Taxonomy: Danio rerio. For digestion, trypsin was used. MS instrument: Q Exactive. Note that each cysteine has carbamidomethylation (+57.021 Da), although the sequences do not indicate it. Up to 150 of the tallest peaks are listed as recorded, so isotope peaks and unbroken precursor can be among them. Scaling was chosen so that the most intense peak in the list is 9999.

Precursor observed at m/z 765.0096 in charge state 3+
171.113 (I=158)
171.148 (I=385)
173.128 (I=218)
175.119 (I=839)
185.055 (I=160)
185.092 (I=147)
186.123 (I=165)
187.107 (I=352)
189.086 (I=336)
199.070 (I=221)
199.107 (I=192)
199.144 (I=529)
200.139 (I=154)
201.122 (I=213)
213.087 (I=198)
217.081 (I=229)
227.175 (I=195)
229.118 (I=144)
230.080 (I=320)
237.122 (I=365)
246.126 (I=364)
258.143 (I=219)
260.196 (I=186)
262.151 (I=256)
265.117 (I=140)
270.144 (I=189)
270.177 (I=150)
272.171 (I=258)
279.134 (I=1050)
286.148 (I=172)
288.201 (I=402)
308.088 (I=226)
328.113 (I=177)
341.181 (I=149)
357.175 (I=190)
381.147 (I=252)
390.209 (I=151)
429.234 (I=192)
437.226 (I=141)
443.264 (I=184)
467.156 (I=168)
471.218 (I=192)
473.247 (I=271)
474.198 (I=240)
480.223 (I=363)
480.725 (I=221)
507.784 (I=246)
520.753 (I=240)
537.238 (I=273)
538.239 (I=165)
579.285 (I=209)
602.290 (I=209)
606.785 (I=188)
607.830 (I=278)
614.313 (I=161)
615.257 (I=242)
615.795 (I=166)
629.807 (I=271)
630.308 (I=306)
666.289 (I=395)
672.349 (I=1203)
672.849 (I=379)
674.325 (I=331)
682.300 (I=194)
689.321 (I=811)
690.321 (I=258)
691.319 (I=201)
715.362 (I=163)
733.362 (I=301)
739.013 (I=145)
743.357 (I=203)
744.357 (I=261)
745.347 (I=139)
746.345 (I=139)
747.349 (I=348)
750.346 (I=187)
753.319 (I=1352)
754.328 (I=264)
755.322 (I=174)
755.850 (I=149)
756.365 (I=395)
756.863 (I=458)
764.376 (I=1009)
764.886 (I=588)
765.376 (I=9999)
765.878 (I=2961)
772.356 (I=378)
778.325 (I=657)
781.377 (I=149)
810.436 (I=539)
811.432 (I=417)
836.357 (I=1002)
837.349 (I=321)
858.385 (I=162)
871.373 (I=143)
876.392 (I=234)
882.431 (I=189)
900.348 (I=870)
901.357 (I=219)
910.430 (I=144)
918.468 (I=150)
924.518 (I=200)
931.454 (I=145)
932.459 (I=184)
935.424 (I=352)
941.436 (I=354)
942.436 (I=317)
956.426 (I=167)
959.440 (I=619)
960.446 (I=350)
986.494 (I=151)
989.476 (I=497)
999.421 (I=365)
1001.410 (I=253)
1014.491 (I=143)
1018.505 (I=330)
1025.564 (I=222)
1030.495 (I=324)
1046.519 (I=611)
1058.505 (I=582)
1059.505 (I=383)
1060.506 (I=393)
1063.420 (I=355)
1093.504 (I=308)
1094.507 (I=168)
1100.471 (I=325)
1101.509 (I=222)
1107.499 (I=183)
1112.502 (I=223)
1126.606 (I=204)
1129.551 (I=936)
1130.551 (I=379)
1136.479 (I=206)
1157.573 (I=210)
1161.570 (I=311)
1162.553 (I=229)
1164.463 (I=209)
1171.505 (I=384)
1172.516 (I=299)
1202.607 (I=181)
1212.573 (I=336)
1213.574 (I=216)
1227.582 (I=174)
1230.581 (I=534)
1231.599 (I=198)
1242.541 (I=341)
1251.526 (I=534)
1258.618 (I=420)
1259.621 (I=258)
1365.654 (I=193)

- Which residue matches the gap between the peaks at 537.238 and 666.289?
  Observed difference: 129.051. Matching residue: glutamate (E). Residue mass: 129.043.

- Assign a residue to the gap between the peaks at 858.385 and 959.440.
  They sit 101.055 apart, and that matches threonine (T) (residue mass 101.048).

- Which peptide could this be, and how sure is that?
  DTEEIRNTVATYM(+15.99)SEM(+15.99)QSR 0.99

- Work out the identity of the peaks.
  y6 753.319 | y7-CH4SO 836.357 | b10 1129.551 | y7 900.348 | y1 175.119 | y6-CH4SO 689.321 | b8 959.440 | b9 1058.505 | b11 1230.581 | y5 666.289 | b9 iso2 1060.506 | y10-CH4SO 1171.505 | b9 iso1 1059.505 | b10 iso1 1130.551 | y8-CH4SO 999.421 | b8^2 480.223 | y8 1063.420 | b8-H2O 941.436 | b8 iso1 960.446 | a2 189.086 | b11-H2O 1212.573 | y9-CH4SO 1100.471 | b8-H2O iso1 942.436 | y10-CH4SO iso1 1172.516 | y4 537.238 | y4-CH4SO 473.247 | y6 iso1 754.328 | b6 744.357 | y6-CH4SO iso1 690.321 | y2 262.151 | b9-H2O^2 520.753 | b2 217.081 | b10-NH3 1112.502 | b2-H2O 199.070 | b8^2 iso1 480.725 | y7 iso1 901.357 | b11-H2O iso1 1213.574 | y9 1164.463 | y5-CH4SO 602.290 | y6-CH4SO iso2 691.319 | b8-H2O^2 471.218 | b11-H2O^2 606.785 | b3-H2O 328.113 | b11^2 615.795 | y4 iso1 538.239 | b7 858.385 | y3 390.209